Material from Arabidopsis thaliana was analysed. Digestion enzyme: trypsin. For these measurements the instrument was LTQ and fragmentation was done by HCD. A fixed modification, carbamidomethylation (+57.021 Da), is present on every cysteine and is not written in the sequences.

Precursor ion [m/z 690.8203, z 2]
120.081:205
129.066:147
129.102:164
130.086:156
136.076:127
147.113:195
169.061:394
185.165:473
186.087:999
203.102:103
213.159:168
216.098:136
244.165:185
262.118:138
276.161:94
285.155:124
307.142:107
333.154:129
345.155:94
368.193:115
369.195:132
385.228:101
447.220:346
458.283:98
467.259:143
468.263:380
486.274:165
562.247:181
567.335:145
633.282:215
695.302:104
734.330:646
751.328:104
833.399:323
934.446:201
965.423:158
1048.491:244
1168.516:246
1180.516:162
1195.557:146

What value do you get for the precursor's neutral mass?
Computed: 1379.626 Da. Method: (m/z − 1.00728) × 2.

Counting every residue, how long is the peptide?
13 amino acid residues.

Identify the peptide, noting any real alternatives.
GQFNTVTADGNEK (0.99)

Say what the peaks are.
120.08 = imm F, 129.10 = y1-H2O, 130.09 = y1-NH3, 147.11 = y1, 169.06 = b2-NH3, 186.09 = b2, 216.10 = internal-NT, 262.12 = internal-FN, 333.15 = b3, 447.22 = y4, 562.25 = y5, 633.28 = y6, 734.33 = y7, 833.40 = y8, 934.45 = y9, 1048.49 = y10, 1195.56 = y11